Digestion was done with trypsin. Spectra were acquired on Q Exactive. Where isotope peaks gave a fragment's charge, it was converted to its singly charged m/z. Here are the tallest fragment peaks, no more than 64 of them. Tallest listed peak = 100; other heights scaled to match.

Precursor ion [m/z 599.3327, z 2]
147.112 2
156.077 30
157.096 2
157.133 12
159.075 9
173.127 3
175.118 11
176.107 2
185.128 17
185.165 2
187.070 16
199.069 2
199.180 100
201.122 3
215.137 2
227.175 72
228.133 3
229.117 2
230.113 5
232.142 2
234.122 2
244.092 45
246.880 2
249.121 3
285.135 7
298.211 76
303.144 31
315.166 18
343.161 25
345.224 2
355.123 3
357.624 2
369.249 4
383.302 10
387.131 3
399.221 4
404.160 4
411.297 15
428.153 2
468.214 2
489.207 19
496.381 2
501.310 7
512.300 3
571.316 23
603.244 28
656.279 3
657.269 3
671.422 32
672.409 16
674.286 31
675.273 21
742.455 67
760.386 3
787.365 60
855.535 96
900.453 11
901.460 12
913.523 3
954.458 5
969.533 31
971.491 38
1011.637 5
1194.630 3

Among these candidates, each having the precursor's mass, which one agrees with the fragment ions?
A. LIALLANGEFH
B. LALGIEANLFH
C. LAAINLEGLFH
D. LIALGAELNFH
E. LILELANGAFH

A: LIALLANGEFH. How many b and y ions does each candidate match? 11 for A, 5 for B, 4 for C, 8 for D and 4 for E.

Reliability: 99%
Peaks accounted for:
156.077 → y1 +H
303.144 → y2 +F
489.207 → y4 +GE
603.244 → y5 +N
674.286 → y6 +A
787.365 → y7 +L
900.453 → y8 +L
971.491 → y9 +A
227.175 → b2 +LI
298.211 → b3 +A
411.297 → b4 +L
285.135 → y2-H2O
656.279 → y6-H2O
954.458 → y9-NH3
199.180 → a2
383.302 → a4
157.133 → internal IA-CO
159.075 → internal GE-CO
185.128 → internal IA
187.070 → internal GE
369.249 → internal ALLA
901.460 → y8 isotope